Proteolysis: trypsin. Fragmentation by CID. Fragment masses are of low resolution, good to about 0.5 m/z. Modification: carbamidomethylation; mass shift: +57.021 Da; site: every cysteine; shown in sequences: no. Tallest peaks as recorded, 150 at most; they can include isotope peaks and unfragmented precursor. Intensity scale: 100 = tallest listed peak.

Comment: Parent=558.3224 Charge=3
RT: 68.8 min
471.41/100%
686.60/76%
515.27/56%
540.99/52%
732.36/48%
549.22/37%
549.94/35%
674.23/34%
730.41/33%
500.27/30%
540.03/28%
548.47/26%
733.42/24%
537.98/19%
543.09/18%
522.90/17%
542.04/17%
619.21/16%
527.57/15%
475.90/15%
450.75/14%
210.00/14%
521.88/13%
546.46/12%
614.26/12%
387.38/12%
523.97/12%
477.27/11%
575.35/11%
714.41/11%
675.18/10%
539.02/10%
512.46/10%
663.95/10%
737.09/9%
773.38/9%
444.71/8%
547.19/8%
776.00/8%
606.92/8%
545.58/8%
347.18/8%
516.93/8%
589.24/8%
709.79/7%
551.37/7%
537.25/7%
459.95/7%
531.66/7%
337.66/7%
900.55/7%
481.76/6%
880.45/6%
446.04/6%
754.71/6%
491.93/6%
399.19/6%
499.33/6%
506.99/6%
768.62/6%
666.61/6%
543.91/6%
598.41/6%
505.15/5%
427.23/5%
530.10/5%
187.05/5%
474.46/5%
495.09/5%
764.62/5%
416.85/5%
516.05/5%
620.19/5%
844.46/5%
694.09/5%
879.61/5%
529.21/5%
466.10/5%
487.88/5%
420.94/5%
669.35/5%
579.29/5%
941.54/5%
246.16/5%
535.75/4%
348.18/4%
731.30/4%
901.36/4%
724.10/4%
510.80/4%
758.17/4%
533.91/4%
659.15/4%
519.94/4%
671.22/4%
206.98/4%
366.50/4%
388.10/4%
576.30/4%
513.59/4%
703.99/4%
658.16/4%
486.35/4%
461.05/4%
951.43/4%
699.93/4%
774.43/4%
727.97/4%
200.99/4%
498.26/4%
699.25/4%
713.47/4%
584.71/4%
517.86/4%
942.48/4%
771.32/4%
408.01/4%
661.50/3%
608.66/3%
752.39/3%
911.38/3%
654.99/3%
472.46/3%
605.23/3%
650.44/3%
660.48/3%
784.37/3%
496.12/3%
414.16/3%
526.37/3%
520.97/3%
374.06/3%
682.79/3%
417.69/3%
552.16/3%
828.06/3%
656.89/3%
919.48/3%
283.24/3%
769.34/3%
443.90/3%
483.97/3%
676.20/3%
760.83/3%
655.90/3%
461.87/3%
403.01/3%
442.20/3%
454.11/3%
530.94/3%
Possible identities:
- KDDFLLPAVVEVTVK [secure, 99%]
Molecular formula: C78H129N17O23
Precursor mass error: +0.4 ppm
Intensity explained: 33%
Bond coverage: 9 of 14
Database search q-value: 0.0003
Measured neutral mass: 1671.945 Da
Matched peaks:
- 246.16: y2
- 347.18: y3
- 575.35: y5
- 674.23: y6
- 773.38: y7
- 387.38: y7 2+
- 844.46: y8
- 941.54: y9
- 471.41: y9 2+
- 619.21: b5
- 732.36: b6
- 450.75: b8 2+
- 500.27: b9 2+
- 549.94: b10 2+
- 614.26: b11 2+
- 663.95: b12 2+
- 540.99: b10-H2O 2+
- 714.41: b13 2+ or b6-H2O
- 576.30: y5 M+1
- 620.19: b5 M+1
- 675.18: y6 M+1
- 733.42: b6 M+1
- 774.43: y7 M+1